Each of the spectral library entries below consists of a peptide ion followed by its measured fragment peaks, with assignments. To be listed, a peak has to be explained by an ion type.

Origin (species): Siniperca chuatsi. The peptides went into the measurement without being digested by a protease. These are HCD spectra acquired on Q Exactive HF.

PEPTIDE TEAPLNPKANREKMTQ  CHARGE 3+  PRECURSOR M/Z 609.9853
101.071	99	Q immonium
102.055	305	E immonium
130.050	129	y1-NH3
147.077	182	y1
203.103	796	a2
213.087	86	b2-H2O
231.098	999	b2
248.124	79	y2
302.134	131	b3
325.187	182	internal PLN
396.223	71	internal APLN
509.610	219	y13^3+
533.287	92	y14^3+
601.820	221	y10^2+
650.330	87	y11-NH3^2+
658.841	200	y11^2+
715.379	112	y12^2+
755.393	65	y13-NH3^2+
763.908	464	y13^2+
799.428	357	y14^2+
977.485	69	y8
1202.630	170	y10
P(correct): 99%

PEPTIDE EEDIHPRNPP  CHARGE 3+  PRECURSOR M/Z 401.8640
102.055	499	a1
110.072	999	H immonium
116.071	981	y1
213.123	252	y2
231.098	99	a2
241.082	258	b2-H2O
359.193	222	y6^2+
366.177	94	internal DIH
368.201	156	internal PRN
473.245	97	y8^2+
528.766	88	y9-H2O^2+
580.320	608	y5
P(correct): 98%

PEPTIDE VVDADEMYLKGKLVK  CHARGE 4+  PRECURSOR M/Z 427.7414
102.055	186	E immonium
104.053	279	M immonium
129.102	604	y1-H2O
130.087	235	y1-NH3
136.076	480	Y immonium
147.113	395	y1
159.076	922	internal DA-CO
171.149	999	a2
187.072	406	internal DA
187.108	127	internal VD-CO
199.144	271	b2
215.103	177	internal VD
217.082	86	internal DE-CO
233.096	41	internal EM-CO
242.187	52	internal LK
245.077	322	internal DE
246.181	178	y2
261.090	37	internal EM
267.116	121	internal MY-CO
286.139	42	internal VDA
295.110	63	internal MY
302.098	164	internal DAD
314.171	125	b3
314.218	58	internal KGK
316.114	103	internal ADE
328.230	39	y6-NH3^2+
336.742	98	y6^2+
359.265	94	y3
376.118	127	internal DEM
385.208	47	b4
393.284	160	y7^2+
398.276	57	internal GKLV
401.166	61	internal VDAD
431.140	104	internal DADE
474.816	312	y8^2+
500.236	42	b5
539.181	52	internal DEMY
540.334	180	y9^2+
544.382	297	y5
595.852	103	y10-H2O^2+
596.356	109	y10-H2O^2+ 13C
604.856	147	y10^2+
629.277	44	b6
653.360	68	y11-H2O^2+
662.371	315	y11^2+
672.477	351	y6
697.887	135	y12^2+
746.892	46	y13-NH3^2+
755.404	130	y13^2+
755.903	133	y13^2+ 13C
785.561	154	y7
948.622	139	y8
1079.660	45	y9
P(correct): 99%

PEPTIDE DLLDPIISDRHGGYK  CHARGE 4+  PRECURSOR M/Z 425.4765
110.071	48	H immonium
129.102	238	y1-H2O
130.087	70	y1-NH3
136.076	67	Y immonium
147.113	94	y1
183.149	257	internal PI-CO
185.092	54	internal DP-CO
201.123	999	a2
211.144	121	internal PI
213.087	63	internal DP
229.118	238	b2
310.176	19	y2
326.171	43	internal LDP
342.203	26	b3
359.192	36	y6^2+
411.261	20	internal PIIS
414.892	180	y11^3+
416.707	26	y7^2+
451.217	22	y8-H2O^2+
457.228	32	b4
460.223	205	y8^2+
507.758	56	y9-H2O^2+
516.765	422	y9^2+
561.278	18	y5
564.300	19	y10-H2O^2+
564.793	19	y10-NH3^2+
573.307	141	y10^2+
612.828	21	y11-H2O^2+
621.833	193	y11^2+
679.343	35	y12^2+
717.375	17	y6
832.407	27	y7
919.434	79	y8
1032.515	53	y9
P(correct): 99%

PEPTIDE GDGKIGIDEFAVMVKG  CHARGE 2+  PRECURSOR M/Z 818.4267
102.055	370	E immonium
104.053	397	M immonium
120.081	999	F immonium
186.124	922	y2-H2O
187.108	337	y2-NH3
204.134	953	y2
303.203	255	y3
340.161	762	b4-H2O
358.172	259	b4
434.244	338	y4
443.262	206	a5
453.250	315	b5-H2O
471.257	635	b5
528.277	237	b6
641.357	193	b7
995.491	232	y9
1103.541	323	b11
1165.593	570	y11
1278.690	316	y12
1333.642	229	b13
P(correct): 99%